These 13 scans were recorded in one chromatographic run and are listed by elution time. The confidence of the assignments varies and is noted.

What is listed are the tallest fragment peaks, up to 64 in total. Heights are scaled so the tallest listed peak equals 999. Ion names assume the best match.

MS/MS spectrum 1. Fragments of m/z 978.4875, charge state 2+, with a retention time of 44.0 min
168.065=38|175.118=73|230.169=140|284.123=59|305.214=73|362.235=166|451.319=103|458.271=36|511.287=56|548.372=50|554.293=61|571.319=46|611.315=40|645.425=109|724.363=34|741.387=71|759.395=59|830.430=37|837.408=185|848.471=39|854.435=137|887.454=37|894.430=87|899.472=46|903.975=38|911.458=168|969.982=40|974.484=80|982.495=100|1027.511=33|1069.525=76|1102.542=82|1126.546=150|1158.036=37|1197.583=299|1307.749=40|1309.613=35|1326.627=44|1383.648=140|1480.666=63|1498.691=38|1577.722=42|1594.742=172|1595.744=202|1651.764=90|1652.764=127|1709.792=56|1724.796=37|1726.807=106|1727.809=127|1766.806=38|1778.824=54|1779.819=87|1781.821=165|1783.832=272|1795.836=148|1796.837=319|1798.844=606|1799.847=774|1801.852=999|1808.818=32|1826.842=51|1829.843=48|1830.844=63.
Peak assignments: nothing assigned
Peptide: no reliable match
Observed mass: 1954.960 Da

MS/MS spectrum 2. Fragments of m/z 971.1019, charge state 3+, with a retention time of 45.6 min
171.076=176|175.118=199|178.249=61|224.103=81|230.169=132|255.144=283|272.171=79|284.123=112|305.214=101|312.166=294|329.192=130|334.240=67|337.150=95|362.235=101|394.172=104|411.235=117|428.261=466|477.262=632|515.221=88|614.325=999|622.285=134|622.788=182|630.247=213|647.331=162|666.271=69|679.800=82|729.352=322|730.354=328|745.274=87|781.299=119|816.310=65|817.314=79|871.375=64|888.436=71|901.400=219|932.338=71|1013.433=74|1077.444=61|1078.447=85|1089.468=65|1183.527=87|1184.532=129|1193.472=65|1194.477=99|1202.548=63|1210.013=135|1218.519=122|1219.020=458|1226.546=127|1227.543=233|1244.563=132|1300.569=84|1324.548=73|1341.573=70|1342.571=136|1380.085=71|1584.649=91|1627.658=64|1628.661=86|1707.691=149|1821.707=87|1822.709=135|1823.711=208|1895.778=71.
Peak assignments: 175.118 y1+; 272.171 y2+; 329.192 y3+; 428.261 y4+; 614.325 y6+; 729.352 y7+; 901.400 y9+; 622.285 y12++; 679.800 y13++; 362.235 b1+; 477.262 b2+; 647.331 b4+; 888.436 b7+; 255.144 y2-NH3+; 312.166 y3-NH3+; 411.235 y4-NH3+; 1226.546 y12-NH3+; 1341.573 y13-NH3+; 334.240 a1+; 171.076 internal-P(ox)G; 284.123 internal-GP(ox)P(ox); 305.214 tag ion; 622.788 y12++ 13C
Peptide: (tmtpro)-GDP(ox)GPSGP(ox)P(ox)GPP(ox)GDDGERGDDGEVGPR [speculative]; (tmtpro)-GDP(ox)GPSGPP(ox)GP(ox)P(ox)GDDGERGDDGEVGPR [speculative]
The site of the modification is ambiguous.
Observed mass: 2910.284 Da

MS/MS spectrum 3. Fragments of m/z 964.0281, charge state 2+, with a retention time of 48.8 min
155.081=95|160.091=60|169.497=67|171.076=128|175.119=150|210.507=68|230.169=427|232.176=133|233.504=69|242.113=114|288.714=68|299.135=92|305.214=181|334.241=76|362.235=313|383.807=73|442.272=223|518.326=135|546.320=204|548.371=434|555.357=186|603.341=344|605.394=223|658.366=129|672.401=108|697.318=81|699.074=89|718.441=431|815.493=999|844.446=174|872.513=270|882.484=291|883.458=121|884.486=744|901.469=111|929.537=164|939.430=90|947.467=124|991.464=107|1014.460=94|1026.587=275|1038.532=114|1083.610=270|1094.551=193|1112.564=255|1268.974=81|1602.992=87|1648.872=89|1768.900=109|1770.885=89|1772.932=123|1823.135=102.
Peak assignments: 548.371 y2+; 605.394 y3+; 718.441 y4+; 815.493 y5+; 872.513 y6+; 929.537 y7+; 1026.587 y8+; 1083.610 y9+; 362.235 b1+; 546.320 b3+; 603.341 b4+; 844.446 b6+; 901.469 b7+; 1112.564 b10+; 883.458 b7-H2O+; 1094.551 b10-H2O+; 334.241 a1+; 518.326 a3+; 155.081 internal-GP; 171.076 internal-GP(ox); 242.113 internal-P(ox)Q; 299.135 internal-GP(ox)Q; 305.214 tag ion
Peptide: (tmtpro)-GPSGP(ox)QGPGGPP(ox)GPK(tmtpro) [fair]
Observed mass: 1926.042 Da

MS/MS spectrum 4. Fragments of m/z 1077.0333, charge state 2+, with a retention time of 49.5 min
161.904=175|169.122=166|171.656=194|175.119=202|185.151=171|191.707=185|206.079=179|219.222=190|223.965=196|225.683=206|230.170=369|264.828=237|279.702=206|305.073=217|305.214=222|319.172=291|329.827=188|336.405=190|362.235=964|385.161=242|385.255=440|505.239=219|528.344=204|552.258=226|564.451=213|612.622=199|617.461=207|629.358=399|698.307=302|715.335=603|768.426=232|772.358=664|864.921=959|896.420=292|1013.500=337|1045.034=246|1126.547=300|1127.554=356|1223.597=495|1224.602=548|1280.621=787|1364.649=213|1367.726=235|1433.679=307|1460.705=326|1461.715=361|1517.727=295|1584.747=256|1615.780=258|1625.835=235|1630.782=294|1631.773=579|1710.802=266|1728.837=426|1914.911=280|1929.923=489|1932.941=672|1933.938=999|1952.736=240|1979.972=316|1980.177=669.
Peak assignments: 175.119 y1+; 319.172 y3+; 505.239 y5+; 715.335 y7+; 772.358 y8+; 1013.500 y11+; 1126.547 y12+; 1223.597 y13+; 1280.621 y14+; 896.420 y19++; 362.235 b1+; 629.358 b4+; 698.307 y7-NH3+; 1460.705 y16-CH4SO+; 1517.727 y17-CH4SO+; 1630.782 y18-CH4SO+; 1045.034 precursor-CH4SO++; 305.214 tag ion; 1127.554 y12+ 13C; 1224.602 y13+ 13C; 1461.715 y16-CH4SO+ 13C
Peptide: (tmtpro)-GPP(ox)GPM(ox)GPP(ox)GLAGPP(ox)GESGR [tentative]; (tmtpro)-GPP(ox)GP(ox)MGPP(ox)GLAGPP(ox)GESGR [speculative]
The site of the modification is ambiguous.
Observed mass: 2152.052 Da

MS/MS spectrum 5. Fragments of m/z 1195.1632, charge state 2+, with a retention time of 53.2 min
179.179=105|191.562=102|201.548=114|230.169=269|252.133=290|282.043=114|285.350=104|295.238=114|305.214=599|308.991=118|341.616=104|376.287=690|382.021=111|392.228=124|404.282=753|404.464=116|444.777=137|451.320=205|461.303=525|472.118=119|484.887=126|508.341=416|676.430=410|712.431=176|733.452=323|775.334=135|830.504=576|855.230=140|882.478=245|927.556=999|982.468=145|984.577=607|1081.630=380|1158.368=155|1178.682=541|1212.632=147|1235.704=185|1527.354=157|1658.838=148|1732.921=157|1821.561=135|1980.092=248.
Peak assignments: 451.320 y1+; 508.341 y2+; 676.430 y4+; 733.452 y5+; 830.504 y6+; 927.556 y7+; 984.577 y8+; 1081.630 y9+; 1178.682 y10+; 1235.704 y11+; 404.282 b1+; 461.303 b2+; 712.431 b5+; 376.287 a1+; 252.133 internal-GPP; 305.214 tag ion
Peptide: (tmtpro)-VGPPGP(ox)SGNAGPPGPPGPAGK(tmtpro) [tentative]; (tmtpro)-VGPP(ox)GPSGNAGPPGPPGPAGK(tmtpro) [speculative]
The site of the modification is ambiguous.
Observed mass: 2388.312 Da

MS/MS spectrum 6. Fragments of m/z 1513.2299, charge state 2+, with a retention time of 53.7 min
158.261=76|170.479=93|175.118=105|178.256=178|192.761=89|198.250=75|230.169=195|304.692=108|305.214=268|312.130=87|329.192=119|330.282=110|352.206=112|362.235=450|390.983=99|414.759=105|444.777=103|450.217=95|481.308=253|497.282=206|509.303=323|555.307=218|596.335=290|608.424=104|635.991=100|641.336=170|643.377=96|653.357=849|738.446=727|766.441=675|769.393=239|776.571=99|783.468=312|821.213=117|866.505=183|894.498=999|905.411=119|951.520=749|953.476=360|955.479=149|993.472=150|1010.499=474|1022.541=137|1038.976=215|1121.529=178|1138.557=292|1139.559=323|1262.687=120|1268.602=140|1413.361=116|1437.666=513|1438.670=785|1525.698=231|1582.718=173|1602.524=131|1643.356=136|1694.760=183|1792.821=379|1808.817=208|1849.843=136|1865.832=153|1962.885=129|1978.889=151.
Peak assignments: 175.118 y1+; 329.192 y3+; 497.282 y5+; 641.336 y7+; 769.393 y9+; 953.476 y11+; 1010.499 y12+; 1138.557 y13+; 1437.666 y16+; 1694.760 y19+; 362.235 b1+; 509.303 b2+; 596.335 b3+; 653.357 b4+; 766.441 b5+; 894.498 b6+; 951.520 b7+; 993.472 y12-NH3+; 1121.529 y13-NH3+; 481.308 a2+; 738.446 a5+; 866.505 a6+; 305.214 tag ion; 1139.559 y13+ 13C; 1438.670 y16+ 13C
Peptide: (tmtpro)-GFSGLQGP(ox)P(ox)GPP(ox)GSP(ox)GEQGPSGASGPAGPR [speculative]; (tmtpro)-GFSGLQGPP(ox)GP(ox)P(ox)GSP(ox)GEQGPSGASGPAGPR [speculative]
The site of the modification is ambiguous.
Observed mass: 3024.445 Da

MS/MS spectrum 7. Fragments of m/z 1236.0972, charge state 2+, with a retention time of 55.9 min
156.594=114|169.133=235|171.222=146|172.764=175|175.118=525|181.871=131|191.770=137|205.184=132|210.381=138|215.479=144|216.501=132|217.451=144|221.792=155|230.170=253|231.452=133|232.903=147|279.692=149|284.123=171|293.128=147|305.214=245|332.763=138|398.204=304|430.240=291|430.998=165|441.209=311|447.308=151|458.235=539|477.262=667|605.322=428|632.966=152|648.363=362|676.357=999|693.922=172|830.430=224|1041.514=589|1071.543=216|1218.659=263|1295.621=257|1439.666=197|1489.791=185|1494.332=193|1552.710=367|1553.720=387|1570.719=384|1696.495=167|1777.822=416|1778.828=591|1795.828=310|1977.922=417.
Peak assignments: 175.118 y1+; 458.235 y4+; 1570.719 y16+; 1795.828 y19+; 477.262 b2+; 605.322 b4+; 676.357 b5+; 830.430 b7+; 1071.543 b10+; 441.209 y4-NH3+; 1295.621 y13-H2O+; 1439.666 y15-H2O+; 1552.710 y16-H2O+; 1777.822 y19-H2O+; 648.363 a5+; 284.123 internal-PGE; 305.214 tag ion; 1553.720 y16-H2O+ 13C; 1778.828 y19-H2O+ 13C
Peptide: (tmtpro)-GDAGAPGAP(ox)GSQGAP(ox)GLQGMPGER [speculative]
Observed mass: 2470.180 Da

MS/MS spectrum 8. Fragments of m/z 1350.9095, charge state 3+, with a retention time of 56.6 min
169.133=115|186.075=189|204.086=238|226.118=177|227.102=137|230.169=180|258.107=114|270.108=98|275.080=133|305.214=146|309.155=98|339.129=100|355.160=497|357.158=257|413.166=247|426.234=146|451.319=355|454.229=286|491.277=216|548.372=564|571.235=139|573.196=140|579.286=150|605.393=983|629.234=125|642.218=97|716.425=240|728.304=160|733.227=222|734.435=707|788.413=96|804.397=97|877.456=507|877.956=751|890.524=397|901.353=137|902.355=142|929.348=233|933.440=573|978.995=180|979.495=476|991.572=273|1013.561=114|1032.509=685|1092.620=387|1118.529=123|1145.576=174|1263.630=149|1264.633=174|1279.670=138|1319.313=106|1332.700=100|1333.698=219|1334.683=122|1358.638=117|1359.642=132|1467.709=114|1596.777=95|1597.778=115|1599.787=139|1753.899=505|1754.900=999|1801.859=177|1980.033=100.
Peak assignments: 451.319 y1+; 548.372 y2+; 605.393 y3+; 734.435 y4+; 890.524 y6+; 991.572 y7+; 1092.620 y8+; 275.080 b2+; 629.234 b6+; 728.304 b7+; 716.425 y4-H2O+; 1332.700 y10-NH3+; 226.118 internal-PGA; 258.107 internal-GAE; 270.108 internal-PDG; 355.160 internal-PGAE; 357.158 internal-C(cam)PV; 413.166 internal-PEGE; 454.229 internal-PGAEV; 571.235 internal-PTDQE; 573.196 internal-PEGEC(cam); 733.227 internal-PEGEC(cam)C(cam); 305.214 tag ion
Peptide: NC(cam)PGAEVPEGEC(cam)C(cam)PVC(cam)PDGSESPTDQETTGVEGPK(tmtpro) [good]
Observed mass: 4049.707 Da

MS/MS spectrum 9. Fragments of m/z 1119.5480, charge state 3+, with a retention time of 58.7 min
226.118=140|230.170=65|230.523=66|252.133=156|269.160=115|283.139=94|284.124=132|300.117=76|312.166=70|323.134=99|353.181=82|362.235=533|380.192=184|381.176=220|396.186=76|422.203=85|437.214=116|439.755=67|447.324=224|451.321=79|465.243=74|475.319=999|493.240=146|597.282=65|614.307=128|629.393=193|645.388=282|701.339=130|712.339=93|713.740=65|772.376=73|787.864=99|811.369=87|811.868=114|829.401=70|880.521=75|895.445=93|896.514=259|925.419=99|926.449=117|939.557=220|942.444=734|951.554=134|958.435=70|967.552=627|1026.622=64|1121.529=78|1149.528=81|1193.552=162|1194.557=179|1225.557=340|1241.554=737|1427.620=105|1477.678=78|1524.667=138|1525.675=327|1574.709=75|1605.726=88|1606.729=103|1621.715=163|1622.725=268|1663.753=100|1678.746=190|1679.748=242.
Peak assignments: 614.307 y6+; 701.339 y7+; 772.376 y8+; 829.401 y9+; 942.444 y10+; 1241.554 y13+; 1427.620 y15+; 1524.667 y16+; 1621.715 y17+; 811.369 y17++; 1678.746 y18+; 362.235 b1+; 475.319 b2+; 645.388 b4+; 896.514 b7+; 967.552 b8+; 312.166 y3-NH3+; 597.282 y6-NH3+; 925.419 y10-NH3+; 447.324 a2+; 939.557 a8+; 226.118 internal-PQ; 252.133 internal-GPP; 283.139 internal-GPQ; 284.124 internal-PGE; 300.117 internal-GEP(ox); 380.192 internal-PGPQ; 381.176 internal-PPGE; 422.203 internal-P(ox)GPPG; 437.214 internal-PGPQG; 493.240 internal-P(ox)GPPGA; 811.868 y17++ 13C; 1622.725 y17+ 13C; 1679.748 y18+ 13C
Peptide: (tmtpro)-GLP(ox)GPPGAPGPQGFQGPPGEP(ox)GEP(ox)GASGPMGPR [speculative]; (tmtpro)-GLPGPP(ox)GAPGPQGFQGPPGEP(ox)GEP(ox)GASGPMGPR [speculative]
The site of the modification is ambiguous.
Observed mass: 3355.622 Da

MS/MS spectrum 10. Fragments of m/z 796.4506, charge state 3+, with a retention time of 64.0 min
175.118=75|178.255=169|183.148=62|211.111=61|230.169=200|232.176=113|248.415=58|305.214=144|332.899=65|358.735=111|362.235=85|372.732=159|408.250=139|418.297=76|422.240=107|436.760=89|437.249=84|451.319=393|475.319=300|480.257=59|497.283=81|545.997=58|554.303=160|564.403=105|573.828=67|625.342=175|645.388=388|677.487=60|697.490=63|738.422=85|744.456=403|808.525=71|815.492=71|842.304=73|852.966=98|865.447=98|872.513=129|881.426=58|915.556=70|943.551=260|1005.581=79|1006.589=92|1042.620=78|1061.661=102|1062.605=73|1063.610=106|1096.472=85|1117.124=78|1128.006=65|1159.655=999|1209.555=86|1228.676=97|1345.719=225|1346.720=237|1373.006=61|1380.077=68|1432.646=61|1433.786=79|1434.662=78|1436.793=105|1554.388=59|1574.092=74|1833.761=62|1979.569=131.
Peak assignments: 175.118 y1+; 497.283 y5+; 554.303 y6+; 625.342 y7+; 738.422 y8+; 1005.581 y11+; 1062.605 y12+; 1159.655 y13+; 1345.719 y15+; 362.235 b1+; 475.319 b2+; 645.388 b4+; 744.456 b5+; 815.492 b6+; 872.513 b7+; 943.551 b8+; 1042.620 b9+; 1228.676 b11+; 480.257 y5-NH3+; 915.556 a8+; 422.240 internal-PGPLG; 305.214 tag ion; 1006.589 y11+ 13C; 1346.720 y15+ 13C
Peptide: (tmtpro)-GLP(ox)GVAGAVGEPGPLGIAGPPGAR [fair]
Observed mass: 2386.330 Da

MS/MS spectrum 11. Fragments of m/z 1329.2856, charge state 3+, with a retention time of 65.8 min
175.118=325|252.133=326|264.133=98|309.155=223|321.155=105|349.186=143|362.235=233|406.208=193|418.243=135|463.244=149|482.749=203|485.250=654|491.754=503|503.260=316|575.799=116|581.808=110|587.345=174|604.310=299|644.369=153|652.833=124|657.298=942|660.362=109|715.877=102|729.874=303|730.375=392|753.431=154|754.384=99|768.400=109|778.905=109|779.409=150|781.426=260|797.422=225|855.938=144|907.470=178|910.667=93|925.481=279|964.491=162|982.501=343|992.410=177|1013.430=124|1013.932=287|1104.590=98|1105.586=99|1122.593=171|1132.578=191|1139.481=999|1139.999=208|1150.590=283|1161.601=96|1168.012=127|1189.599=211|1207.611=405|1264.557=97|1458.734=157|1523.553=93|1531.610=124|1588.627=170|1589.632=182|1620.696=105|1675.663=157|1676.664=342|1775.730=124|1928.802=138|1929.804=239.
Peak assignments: 175.118 y1+; 485.250 y3+; 657.298 y5+; 992.410 y8+; 1139.481 y9+; 1531.610 y13+; 1588.627 y14+; 1675.663 y15+; 1928.802 y18+; 1013.430 y19++; 1264.557 y25++; 362.235 b1+; 587.345 b3+; 644.369 b4+; 797.422 b5+; 925.481 b6+; 463.244 b6++; 982.501 b7+; 491.754 b7++; 1150.590 b9+; 575.799 b9++; 1207.611 b10+; 604.310 b10++; 652.833 b11++; 1458.734 b13+; 729.874 b13++; 321.155 y2-NH3+; 779.409 b5-H2O+; 907.470 b6-H2O+; 964.491 b7-H2O+; 482.749 b7-H2O++; 1132.578 b9-H2O+; 1189.599 b10-H2O+; 1122.593 a9+; 252.133 internal-GPP; 309.155 internal-GPPG; 349.186 internal-PPGP; 406.208 internal-PGPPG; 503.260 internal-PPGPPG; 730.375 b13++ 13C; 1013.932 y19++ 13C; 1589.632 y14+ 13C; 1929.804 y18+ 13C
Peptide: (tmtpro)-GPQGH(ox)QGPAGPPGPPGPPGPPGVSGGGYDFGYDGDFYR [fair]
Observed mass: 3984.835 Da

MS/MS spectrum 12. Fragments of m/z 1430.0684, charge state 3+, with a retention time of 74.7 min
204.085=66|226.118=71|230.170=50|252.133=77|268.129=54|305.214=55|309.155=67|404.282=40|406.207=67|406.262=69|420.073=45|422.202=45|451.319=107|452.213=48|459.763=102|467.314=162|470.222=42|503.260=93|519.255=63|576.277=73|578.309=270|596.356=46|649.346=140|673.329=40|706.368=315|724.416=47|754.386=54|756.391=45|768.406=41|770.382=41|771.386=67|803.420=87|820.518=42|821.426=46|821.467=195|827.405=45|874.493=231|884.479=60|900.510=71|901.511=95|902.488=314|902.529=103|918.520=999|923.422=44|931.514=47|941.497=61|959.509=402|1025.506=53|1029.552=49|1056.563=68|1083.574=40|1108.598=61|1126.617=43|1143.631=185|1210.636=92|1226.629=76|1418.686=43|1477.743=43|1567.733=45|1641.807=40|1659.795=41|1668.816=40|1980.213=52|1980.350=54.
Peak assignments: nothing assigned
Peptide: unassigned
Observed mass: 4287.183 Da

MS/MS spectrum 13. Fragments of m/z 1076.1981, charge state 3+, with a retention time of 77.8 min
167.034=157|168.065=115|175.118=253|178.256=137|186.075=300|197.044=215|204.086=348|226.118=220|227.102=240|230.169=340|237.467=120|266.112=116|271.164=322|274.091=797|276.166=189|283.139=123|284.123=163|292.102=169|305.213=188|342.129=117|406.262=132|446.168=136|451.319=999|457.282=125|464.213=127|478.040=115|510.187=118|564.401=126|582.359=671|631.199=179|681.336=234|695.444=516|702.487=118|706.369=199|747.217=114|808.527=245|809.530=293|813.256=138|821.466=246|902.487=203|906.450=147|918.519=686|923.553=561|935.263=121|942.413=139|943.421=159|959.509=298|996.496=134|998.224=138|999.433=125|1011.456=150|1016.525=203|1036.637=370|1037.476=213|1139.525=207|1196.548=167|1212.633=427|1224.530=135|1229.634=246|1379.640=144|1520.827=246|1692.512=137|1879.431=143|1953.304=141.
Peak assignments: 451.319 y1+; 582.359 y2+; 695.444 y3+; 808.527 y4+; 923.553 y5+; 1036.637 y6+; 284.123 b3+; 1011.456 b11+; 1139.525 b12+; 1196.548 b13+; 266.112 b3-H2O+; 1379.640 b27-H2O++; 283.139 internal-GPQ; 342.129 internal-PDE; 464.213 internal-PPGPD; 631.199 internal-PDEC(cam)E; 305.213 tag ion
Peptide: GPEGPQGPPGHQGPPGPDEC(cam)EILDIIMK(tmtpro) [good]
Observed mass: 3225.572 Da

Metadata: The sample derives from Homo sapiens. Recorded for this sample: strain: IMR-90; material: lung fibroblast culture supernatant (secretome); method: TMT multiplexed, Orbitrap Fusion Lumos; extract: tryptic peptides. The sample was digested using trypsin.